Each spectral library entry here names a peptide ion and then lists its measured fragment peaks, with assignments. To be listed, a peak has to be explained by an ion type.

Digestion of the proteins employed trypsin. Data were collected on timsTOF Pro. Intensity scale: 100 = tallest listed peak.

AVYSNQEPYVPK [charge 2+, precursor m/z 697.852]
[244.1653:19] (y2)
[360.1893:24] (internal PYV)
[459.1841:16] (internal SNQE)
[489.2299:9] (internal EPYV)
[535.2466:8] (b5)
[603.3484:100] (y5)
[646.2827:22] (b6-17)
[714.3834:10] (y6-18)
[732.3890:34] (y6)
[775.3176:10] (b7-17)
[792.3567:26] (b7)
[860.4445:23] (y7)
[889.4056:8] (b8)
[974.4929:61] (y8)
[1044.5057:7] (y9-17)
[1061.5242:92] (y9)
[1206.5651:14] (y10-18)
[1224.5878:20] (y10)
[1225.5902:24] (y10 M+1)
Estimated confidence: 0.99

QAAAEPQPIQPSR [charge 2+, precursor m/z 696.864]
[253.1312:2] (b3-18)
[271.1385:10] (b3)
[324.1644:5] (b4-18)
[342.1766:6] (b4)
[349.2024:2] (y6^2)
[359.2038:7] (y3)
[426.1944:2] (internal AEPQ)
[443.2206:2] (a5)
[453.2041:6] (b5-18)
[454.1948:1] (b5-17)
[471.2178:11] (b5)
[487.2589:8] (y4)
[526.2747:2] (y9^2)
[600.3412:2] (y5)
[678.3242:2] (b7-18)
[825.4633:7] (y7)
[905.4786:7] (y8-17)
[922.5085:100] (y8)
[1034.5259:3] (b10)
[1051.5533:7] (y9)
[1122.5875:14] (y10)
[1193.6310:5] (y11)
Estimated confidence: 0.99